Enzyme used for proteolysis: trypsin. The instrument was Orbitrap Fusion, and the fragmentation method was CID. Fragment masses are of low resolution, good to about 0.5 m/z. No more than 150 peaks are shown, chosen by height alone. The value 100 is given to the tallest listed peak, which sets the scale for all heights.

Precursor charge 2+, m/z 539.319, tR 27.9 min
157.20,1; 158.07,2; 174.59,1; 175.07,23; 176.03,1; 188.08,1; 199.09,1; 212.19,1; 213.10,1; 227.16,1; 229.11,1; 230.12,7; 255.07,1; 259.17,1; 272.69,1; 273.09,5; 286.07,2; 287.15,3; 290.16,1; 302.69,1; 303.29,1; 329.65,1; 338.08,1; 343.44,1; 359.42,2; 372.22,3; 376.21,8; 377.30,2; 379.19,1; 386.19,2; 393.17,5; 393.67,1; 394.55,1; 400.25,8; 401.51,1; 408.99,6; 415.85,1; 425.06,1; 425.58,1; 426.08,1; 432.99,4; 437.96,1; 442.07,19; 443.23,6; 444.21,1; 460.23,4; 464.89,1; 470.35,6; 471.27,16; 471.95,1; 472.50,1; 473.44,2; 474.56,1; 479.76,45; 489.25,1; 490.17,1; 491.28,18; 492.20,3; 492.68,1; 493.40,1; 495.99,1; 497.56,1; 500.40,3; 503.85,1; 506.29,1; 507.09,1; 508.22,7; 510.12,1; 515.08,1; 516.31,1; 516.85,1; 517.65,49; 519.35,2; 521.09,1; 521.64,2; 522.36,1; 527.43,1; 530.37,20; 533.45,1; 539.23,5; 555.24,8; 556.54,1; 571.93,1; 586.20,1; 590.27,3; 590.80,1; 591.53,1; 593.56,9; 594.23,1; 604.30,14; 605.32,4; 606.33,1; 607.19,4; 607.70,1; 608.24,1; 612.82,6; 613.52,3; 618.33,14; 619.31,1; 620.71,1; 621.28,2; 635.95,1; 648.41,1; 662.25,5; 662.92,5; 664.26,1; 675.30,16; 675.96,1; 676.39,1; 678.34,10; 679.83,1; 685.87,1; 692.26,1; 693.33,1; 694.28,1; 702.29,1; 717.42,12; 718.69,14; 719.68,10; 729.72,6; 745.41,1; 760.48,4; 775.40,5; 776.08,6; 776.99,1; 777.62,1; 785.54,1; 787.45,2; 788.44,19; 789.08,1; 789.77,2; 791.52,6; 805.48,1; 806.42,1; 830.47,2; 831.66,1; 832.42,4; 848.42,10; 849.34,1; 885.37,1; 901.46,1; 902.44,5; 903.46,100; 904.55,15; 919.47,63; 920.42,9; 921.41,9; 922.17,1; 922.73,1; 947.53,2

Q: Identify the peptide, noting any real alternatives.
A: [+229.1629]-GLAFGLDR
How sure: very high
Other contenders: n/a

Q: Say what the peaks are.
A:
175.07 → y1
460.23 → y4
607.19 → y5
678.34 → y6
791.52 → y7
287.15 → b1
400.25 → b2
471.27 → b3
618.33 → b4
675.30 → b5
788.44 → b6
903.46 → b7
158.07 → y1-NH3
273.09 → y2-NH3
386.19 → y3-NH3
372.22 → a2
760.48 → a6
530.37 → parent-H2O++
619.31 → b4 M+1
904.55 → b7 M+1